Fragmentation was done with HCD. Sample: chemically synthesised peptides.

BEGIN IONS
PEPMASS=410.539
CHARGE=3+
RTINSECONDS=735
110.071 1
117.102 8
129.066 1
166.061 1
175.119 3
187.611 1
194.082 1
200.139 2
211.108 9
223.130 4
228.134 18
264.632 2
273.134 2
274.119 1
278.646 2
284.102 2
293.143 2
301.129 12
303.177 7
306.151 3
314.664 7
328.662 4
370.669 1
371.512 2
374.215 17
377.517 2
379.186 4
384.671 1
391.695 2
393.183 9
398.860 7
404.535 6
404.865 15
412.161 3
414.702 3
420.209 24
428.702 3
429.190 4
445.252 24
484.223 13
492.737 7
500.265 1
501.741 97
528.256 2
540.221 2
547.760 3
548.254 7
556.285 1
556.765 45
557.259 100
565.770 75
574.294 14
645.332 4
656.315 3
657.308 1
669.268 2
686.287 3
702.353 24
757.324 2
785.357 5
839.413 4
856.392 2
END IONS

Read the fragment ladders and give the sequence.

From precursor m/z 410.539 and charge 3+, the neutral mass comes to 1228.595 Da.

y ions read from the C-terminal end; the starting point is water plus a proton (19.018):
y1 175.119: +156.101 = R
y2 303.177: +128.058 = Q
y3 374.215: +71.038 = A
y4 445.252: +71.037 = A
y5 574.294: +129.042 = E
y6 645.332: +71.038 = A
y7 702.353: +57.021 = G
y8 839.413: +137.060 = H
From the end of the y ladder to the whole peptide (MH+): 390.19 = an unread stretch

The b series goes from the N-terminus, and its starting value is a proton (1.007):
b2 228.134: +227.127 = perhaps A + R, or L/I + N, or Q + V (order unknown)
b4 528.256: +300.122 = perhaps H + Y, or N + W (order unknown)
b? 656.315: +128.059 = perhaps Q, or A + G (order unknown)
b? 785.357: +129.042 = E
b? 856.392: +71.035 = A
Delta mass, final b ion to full peptide (MH+ minus water): 355.20 = an unread stretch

From b 228.134, y 839.413 and the neutral mass: 163.06 = Y

So far the sequence reads {227.127}YHGAEAAQR, with masses in place of the unread parts.

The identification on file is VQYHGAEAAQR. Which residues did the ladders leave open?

- VQ: calculated 227.127, observed 227.127
The peptide's calculated mass is 1228.595 Da.

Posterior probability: 0.99
Fragment matches:
imm H	110.071
int GA	129.066
y1	175.119
y3^2	187.611
a2	200.139
b2-17	211.108
y4^2	223.130
b2	228.134
b4^2	264.632
int YH-28	273.134
y5-18^2	278.646
b5^2	293.143
int YH	301.129
y2	303.177
b6^2	328.662
y3	374.215
y10^3	377.517
b7-17^2	384.671
b7^2	393.183
precursor-18^3	404.535
precursor-17^3	404.865
y8^2	420.209
b8^2	428.702
int QYH	429.190
y4	445.252
y9-18^2	492.737
a4	500.265
y9^2	501.741
b4	528.256
y5-18	556.285
y10-18^2	556.765
y10^2	565.770
y5	574.294
y6	645.332
b6	656.315
y7	702.353
b7	785.357
y8	839.413
b8	856.392